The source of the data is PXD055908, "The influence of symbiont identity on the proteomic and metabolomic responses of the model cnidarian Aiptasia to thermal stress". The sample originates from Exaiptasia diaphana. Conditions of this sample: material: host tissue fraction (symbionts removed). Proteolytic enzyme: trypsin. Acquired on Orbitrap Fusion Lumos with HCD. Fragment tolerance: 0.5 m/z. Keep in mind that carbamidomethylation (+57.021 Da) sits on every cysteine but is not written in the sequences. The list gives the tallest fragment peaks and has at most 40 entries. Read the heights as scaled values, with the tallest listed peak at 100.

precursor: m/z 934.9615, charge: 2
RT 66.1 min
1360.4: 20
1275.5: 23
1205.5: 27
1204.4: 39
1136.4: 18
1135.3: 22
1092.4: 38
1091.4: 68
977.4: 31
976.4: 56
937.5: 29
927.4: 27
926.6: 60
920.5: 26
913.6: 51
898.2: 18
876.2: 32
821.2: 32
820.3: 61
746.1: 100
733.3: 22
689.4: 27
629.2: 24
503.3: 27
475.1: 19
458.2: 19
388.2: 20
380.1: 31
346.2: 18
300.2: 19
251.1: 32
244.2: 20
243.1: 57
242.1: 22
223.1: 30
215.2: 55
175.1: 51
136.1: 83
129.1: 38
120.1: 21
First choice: ELYSTALDGVSTENLEK - firm
Elemental formula: C80H129N19O32
Calculated mass: 1867.9051 Da
Precursor error: +1.8 ppm
Intensity explained: 51%
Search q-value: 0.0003
Protein match: glutamate carboxypeptidase II (A0A913WVY8)
Protein's organism: Exaiptasia diaphana
Observed mass: 1867.908 Da
Stretches of unproven order: E1-L2, Y3-T5, G9-V10, T12-E13, N14-K17
Peak labels:
1360.4: 20 [n/a]
1275.5: 23 [y_12]
1205.5: 27 [y_11 13C]
1204.4: 39 [y_11]
1136.4: 18 [n/a]
1135.3: 22 [n/a]
1092.4: 38 [y_10 13C]
1091.4: 68 [y_10]
977.4: 31 [y_9 13C]
976.4: 56 [y_9]
937.5: 29 [n/a]
927.4: 27 [n/a]
926.6: 60 [n/a]
920.5: 26 [n/a]
913.6: 51 [n/a]
898.2: 18 [n/a]
876.2: 32 [n/a]
821.2: 32 [y_7 13C]
820.3: 61 [y_7]
746.1: 100 [n/a]
733.3: 22 [y_6]
689.4: 27 [n/a]
629.2: 24 [y_12-H2O(2+)]
503.3: 27 [y_4]
475.1: 19 [b_4-H2O]
458.2: 19 [n/a]
388.2: 20 [b_3-H2O]
380.1: 31 [n/a]
346.2: 18 [n/a]
300.2: 19 [n/a]
251.1: 32 [n/a]
244.2: 20 [n/a]
243.1: 57 [b_2]
242.1: 22 [n/a]
223.1: 30 [n/a]
215.2: 55 [a_2]
175.1: 51 [n/a]
136.1: 83 [immonium Y]
129.1: 38 [y_1-H2O]
120.1: 21 [n/a]